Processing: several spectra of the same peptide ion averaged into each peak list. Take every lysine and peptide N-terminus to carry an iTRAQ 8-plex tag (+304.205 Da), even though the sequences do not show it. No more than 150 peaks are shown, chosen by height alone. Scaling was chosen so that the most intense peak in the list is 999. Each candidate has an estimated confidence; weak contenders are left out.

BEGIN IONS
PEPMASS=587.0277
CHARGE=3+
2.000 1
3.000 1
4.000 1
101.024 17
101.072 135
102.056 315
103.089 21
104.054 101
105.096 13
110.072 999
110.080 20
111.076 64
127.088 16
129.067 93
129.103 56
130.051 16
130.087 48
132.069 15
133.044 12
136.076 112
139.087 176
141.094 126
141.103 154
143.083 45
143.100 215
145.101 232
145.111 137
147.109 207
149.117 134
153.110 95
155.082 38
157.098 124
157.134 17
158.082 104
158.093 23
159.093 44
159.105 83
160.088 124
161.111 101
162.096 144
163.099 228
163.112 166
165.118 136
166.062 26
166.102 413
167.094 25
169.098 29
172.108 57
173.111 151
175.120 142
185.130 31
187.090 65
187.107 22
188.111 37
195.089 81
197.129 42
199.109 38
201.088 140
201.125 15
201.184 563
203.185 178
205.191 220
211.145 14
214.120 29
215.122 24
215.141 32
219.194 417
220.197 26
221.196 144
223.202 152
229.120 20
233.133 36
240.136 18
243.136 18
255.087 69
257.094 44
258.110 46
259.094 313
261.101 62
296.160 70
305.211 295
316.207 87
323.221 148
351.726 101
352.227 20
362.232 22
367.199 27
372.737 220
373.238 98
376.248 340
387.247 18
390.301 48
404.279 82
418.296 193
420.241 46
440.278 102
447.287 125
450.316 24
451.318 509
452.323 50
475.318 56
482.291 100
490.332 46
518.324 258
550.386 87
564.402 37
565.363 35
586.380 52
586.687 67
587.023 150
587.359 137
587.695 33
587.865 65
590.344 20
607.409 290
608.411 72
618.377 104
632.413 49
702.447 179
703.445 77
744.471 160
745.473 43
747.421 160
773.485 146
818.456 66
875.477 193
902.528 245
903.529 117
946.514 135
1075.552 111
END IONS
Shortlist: {"AAALAAEIHGVK": "99%"}
Molecular formula: C65[13C]14H135N21[15N]2O21; Intensity explained: 35%; Bonds covered: 10 of 11; Protein match: Ribosomal RNA small subunit methyltransferase I (rsmI, P67087); Residues: 262-273; Species: Escherichia coli
Peak identities:
110.072: imm H
451.318: y1+
376.248: b1+
102.056: imm E
305.211: intact tag
607.409: y3+
518.324: b3+
902.528: b7+
372.737: y4++
702.447: b5+
744.471: y4+
587.023: precursor+++
773.485: b6+
587.359: precursor+++ M+1
447.287: b2+
903.529: b7+ M+1
373.238: y4++ M+1
550.386: y2+
703.445: b5+ M+1
608.411: y3+ M+1
111.076: imm H M+1
452.323: y1+ M+1
490.332: a3+
745.473: y4+ M+1
587.695: precursor+++ M+2

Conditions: Material from Escherichia coli was analysed. Fragmentation technique: HCD.